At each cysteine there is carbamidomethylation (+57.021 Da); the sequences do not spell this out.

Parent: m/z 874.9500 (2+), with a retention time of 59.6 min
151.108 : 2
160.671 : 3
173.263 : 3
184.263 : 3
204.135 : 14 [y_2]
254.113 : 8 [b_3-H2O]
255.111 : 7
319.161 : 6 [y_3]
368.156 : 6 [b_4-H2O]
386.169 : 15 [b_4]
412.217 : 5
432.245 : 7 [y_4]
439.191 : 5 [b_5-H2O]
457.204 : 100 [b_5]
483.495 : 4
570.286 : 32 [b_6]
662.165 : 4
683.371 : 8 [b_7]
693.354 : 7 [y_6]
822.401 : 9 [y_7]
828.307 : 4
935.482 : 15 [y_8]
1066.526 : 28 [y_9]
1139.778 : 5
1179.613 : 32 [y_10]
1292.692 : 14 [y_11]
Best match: [+42.0106]-AGTNALLMLENFIDGK (confident)
Calculated monoisotopic mass: 1747.8815 Da
Explained intensity: 88%
Protein match: 2-aminomuconic semialdehyde dehydrogenase (ALDH8A1, Q9H2A2)
Neutral mass: 1747.885 Da
Stretches of unproven order: A1-N4, N11-F12, G15-K16

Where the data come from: In terms of species, the sample is from Homo sapiens. Digestion enzyme: trypsin. Fragmentation mode: HCD.